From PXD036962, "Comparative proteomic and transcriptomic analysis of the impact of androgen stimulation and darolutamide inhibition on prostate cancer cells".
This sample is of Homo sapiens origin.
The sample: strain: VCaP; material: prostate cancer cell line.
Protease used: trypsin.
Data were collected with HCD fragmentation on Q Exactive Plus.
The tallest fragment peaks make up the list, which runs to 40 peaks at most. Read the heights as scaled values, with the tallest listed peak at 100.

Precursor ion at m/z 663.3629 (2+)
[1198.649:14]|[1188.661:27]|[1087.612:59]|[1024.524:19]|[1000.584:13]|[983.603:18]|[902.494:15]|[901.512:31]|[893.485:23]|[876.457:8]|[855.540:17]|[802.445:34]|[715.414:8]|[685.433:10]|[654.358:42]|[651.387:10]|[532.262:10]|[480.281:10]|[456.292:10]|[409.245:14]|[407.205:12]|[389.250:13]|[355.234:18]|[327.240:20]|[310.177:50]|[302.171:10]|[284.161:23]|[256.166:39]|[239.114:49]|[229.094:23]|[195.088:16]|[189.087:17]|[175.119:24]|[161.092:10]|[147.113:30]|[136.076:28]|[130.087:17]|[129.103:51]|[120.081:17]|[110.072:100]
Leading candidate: HTSVVSSGPSVLR
Certainty: 99%
Next best: -
Mods: none; Formula: C56H96N18O19; Monoisotopic mass: 1324.7099 Da; Mass error: +1.0 ppm; Intensity explained: 48%; Bonds covered: 7 of 12; Order taken from the database: S7-L12
Ions assigned:
  175.119 y1
  715.414 y7
  802.445 y8
  901.512 y9
  1000.584 y10
  1087.612 y11
  1188.661 y12
  239.114 b2
  456.292 y4-H2O
  407.205 b4-H2O
  654.358 prec-H2O 2+
  161.092 int. TS-CO
  189.087 int. TS
  284.161 int. PSV
  110.072 immonium H